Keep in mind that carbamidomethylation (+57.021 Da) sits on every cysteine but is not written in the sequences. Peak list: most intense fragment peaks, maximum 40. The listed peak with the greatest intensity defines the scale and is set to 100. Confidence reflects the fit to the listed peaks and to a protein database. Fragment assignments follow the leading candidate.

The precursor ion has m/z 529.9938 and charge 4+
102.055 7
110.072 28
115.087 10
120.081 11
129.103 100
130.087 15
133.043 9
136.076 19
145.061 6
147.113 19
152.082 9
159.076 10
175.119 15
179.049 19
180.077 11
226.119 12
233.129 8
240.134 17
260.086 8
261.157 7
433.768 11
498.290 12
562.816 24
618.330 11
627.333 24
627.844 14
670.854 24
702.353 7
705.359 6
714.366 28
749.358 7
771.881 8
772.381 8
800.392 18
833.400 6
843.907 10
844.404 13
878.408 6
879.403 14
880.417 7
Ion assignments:
175.12 → y1
433.77 → y7++
498.29 → y8++
562.82 → y9++
627.33 → y10++
670.85 → y11++
714.37 → y12++
771.88 → y13++
800.39 → y14++
843.91 → y15++
618.33 → y10-H2O++
705.36 → y12-H2O++
260.09 → int SGD
102.06 → imm(E)
110.07 → imm(H)
772.38 → y13++ iso1
844.40 → y15++ iso1
Best match: NGSGDSGDSSEEESHRVVLR - almost certain
Modified residues: none
Error: +2.1 ppm
Order not shown by the fragments: N1-D5, S14-L19

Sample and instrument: Sample conditions: run type: standard. Fragmentation technique: HCD. Material: synthetic peptides.